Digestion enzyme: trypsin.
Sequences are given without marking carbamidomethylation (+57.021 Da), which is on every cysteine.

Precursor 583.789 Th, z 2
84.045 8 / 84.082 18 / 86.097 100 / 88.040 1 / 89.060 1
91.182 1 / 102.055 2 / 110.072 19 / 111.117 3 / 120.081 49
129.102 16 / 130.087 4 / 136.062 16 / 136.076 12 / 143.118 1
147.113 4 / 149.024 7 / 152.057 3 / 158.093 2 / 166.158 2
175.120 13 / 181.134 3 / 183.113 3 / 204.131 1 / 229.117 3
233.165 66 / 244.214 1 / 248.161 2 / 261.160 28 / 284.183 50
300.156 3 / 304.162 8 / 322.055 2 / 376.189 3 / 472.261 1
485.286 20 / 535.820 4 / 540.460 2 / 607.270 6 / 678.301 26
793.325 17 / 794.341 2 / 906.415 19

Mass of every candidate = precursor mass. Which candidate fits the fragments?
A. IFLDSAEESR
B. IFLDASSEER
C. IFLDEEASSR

Answer: B (IFLDASSEER). Matched b and y ions by option: 5 for A, 7 for B and 5 for C.

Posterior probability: 99%
Identified fragments: 84.05 -> immonium E-H2O, 86.10 -> immonium L/I, 88.04 -> immonium D, 102.06 -> immonium E, 120.08 -> immonium F, 158.09 -> y1-NH3, 175.12 -> y1, 229.12 -> int. LD, 233.17 -> a2, 261.16 -> b2, 300.16 -> int. LDA, 304.16 -> y2, 376.19 -> int. FLD, 607.27 -> y5, 678.30 -> y6, 793.33 -> y7, 906.42 -> y8